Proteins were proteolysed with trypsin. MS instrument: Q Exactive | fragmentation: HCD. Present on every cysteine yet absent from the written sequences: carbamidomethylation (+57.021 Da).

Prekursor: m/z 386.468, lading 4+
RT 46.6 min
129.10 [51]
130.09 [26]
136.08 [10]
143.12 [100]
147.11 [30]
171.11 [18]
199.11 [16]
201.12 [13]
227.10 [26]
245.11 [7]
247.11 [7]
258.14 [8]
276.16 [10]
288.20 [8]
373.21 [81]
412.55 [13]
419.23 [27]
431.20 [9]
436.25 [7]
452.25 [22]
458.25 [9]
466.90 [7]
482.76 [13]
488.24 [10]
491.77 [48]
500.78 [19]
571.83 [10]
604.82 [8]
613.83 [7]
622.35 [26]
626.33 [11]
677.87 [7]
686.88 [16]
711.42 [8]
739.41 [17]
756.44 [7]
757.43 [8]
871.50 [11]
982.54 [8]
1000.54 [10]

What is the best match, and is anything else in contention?
1) AVETIRSGLKDPEK (0.99)

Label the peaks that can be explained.
y1-H2O = 129.10, y1-NH3 = 130.09, a2 = 143.12, y1 = 147.11, b2 = 171.11, int PE-CO = 199.11, int PE = 227.10, y2-H2O = 258.14, y2 = 276.16, y3 = 373.21, y12³⁺ = 458.25, y4 = 488.24, y10²⁺ = 571.83, y11²⁺ = 622.35, y12-H2O²⁺ = 677.87, y12²⁺ = 686.88, b7-H2O = 739.41, b7 = 757.43

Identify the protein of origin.
D-beta-hydroxybutyrate dehydrogenase, mitochondrial (Bdh1, Q80XN0), residues 123 to 136.

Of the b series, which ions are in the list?
b2 and b7.

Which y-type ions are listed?
y1, y2, y3, y4, y10, y11 and y12.